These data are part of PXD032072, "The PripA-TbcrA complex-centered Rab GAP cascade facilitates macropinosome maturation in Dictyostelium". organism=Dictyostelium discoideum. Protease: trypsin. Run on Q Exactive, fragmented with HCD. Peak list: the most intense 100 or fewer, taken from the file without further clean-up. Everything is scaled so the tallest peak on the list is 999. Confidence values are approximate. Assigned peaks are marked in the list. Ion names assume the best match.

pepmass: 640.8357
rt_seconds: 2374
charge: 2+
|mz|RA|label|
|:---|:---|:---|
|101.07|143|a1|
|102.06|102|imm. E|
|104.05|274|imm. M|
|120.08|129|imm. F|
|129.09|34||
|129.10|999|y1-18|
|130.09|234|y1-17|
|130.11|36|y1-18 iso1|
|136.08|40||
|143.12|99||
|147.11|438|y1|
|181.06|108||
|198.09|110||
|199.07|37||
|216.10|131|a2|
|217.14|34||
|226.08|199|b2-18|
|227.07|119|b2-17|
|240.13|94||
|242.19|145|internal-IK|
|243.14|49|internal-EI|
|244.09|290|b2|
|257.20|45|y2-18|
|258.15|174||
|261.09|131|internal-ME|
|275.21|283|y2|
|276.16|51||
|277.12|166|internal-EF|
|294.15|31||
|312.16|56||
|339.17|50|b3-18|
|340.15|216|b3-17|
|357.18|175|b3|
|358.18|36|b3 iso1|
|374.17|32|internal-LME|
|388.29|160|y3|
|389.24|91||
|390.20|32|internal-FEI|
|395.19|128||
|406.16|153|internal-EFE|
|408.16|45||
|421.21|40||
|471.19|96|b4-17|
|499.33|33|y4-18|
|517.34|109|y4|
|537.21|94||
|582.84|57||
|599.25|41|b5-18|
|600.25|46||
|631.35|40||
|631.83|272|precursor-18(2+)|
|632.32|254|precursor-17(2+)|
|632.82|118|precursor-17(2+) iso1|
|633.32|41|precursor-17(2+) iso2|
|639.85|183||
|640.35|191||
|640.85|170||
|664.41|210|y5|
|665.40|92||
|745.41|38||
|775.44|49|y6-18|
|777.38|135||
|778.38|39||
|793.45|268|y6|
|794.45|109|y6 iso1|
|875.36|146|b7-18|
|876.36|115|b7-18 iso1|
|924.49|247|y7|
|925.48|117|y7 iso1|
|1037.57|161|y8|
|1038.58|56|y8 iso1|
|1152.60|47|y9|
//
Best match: QDLMEFEIKK [99%]
Mods: none; Monoisotopic mass: 1279.6482 Da; Precursor mass error: +6.7 ppm; Intensity explained: 76%; Bonds covered: 9 of 9; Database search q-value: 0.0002; Source protein: PH domain-containing protein DDB_G0275795 (DDB_G0275795, Q1ZXL0); Organism: Dictyostelium discoideum; Neutral mass: 1279.657 Da